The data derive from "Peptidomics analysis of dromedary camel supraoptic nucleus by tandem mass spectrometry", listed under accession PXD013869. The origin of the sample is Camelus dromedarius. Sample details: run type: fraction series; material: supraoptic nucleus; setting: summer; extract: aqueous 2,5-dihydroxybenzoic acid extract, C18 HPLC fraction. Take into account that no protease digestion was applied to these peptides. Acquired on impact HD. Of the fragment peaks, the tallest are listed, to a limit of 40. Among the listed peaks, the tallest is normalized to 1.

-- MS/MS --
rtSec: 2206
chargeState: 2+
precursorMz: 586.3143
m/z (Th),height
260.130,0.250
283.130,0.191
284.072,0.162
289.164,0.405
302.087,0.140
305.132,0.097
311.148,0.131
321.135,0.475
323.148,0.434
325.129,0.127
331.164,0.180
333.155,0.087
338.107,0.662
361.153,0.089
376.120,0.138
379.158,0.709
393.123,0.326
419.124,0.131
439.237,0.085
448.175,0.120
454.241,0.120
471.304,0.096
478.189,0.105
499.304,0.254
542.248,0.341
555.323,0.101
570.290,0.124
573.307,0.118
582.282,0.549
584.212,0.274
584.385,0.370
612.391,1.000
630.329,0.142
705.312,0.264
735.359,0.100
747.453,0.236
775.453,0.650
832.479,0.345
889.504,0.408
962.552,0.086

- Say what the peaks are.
  - 283.130: y2
- 499.304: b5
- 612.391: b6
- 775.453: b7
- 832.479: b8
- 889.504: b9
- 471.304: a5
- 747.453: a7

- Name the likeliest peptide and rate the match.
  {"ARLSAIYGGTY": "99%"}